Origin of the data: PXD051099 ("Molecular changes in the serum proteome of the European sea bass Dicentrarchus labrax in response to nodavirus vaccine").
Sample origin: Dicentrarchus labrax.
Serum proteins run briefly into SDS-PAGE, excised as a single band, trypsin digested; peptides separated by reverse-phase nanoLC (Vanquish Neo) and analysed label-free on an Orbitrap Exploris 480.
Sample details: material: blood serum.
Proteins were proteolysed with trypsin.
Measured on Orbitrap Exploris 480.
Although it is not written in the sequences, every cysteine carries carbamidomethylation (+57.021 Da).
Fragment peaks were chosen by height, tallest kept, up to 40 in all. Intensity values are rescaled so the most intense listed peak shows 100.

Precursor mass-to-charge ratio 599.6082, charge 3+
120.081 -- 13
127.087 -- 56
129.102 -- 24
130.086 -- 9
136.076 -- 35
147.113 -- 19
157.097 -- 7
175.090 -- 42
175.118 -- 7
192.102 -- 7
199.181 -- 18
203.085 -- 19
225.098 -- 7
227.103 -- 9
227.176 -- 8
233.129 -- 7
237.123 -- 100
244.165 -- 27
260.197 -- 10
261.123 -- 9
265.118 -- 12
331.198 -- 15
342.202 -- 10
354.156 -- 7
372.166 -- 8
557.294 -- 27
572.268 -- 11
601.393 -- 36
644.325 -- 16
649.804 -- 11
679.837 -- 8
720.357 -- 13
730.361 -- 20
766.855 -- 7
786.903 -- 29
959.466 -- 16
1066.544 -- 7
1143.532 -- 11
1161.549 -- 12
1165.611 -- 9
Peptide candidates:
1. TYFSHW[+15.9949]SDLSPESPK (90%)
Formula: C82H113N19O27
Monoisotopic mass: 1795.8053 Da
Precursor mass error: -1.4 ppm
Share of listed intensity explained: 56%
Residues whose order the peaks leave open: T1-Y2, F3-S4, S7-L9, P11-E12
Matched peaks:
a2 237.123
immonium Y 136.076
y2 244.165
y5 557.294
y1-18 129.102
y1 147.113
y9 959.466
y6 644.325
y3 331.198
immonium F 120.081
y10 1161.549
b2 265.118
y11^2 649.804
y10-18 1143.532
y10-18^2 572.268
internal PE 227.103
y1-17 130.086
internal FSH 372.166
internal SH 225.098
y3-18^2 157.097
y13^2 766.855
internal FSH-18 354.156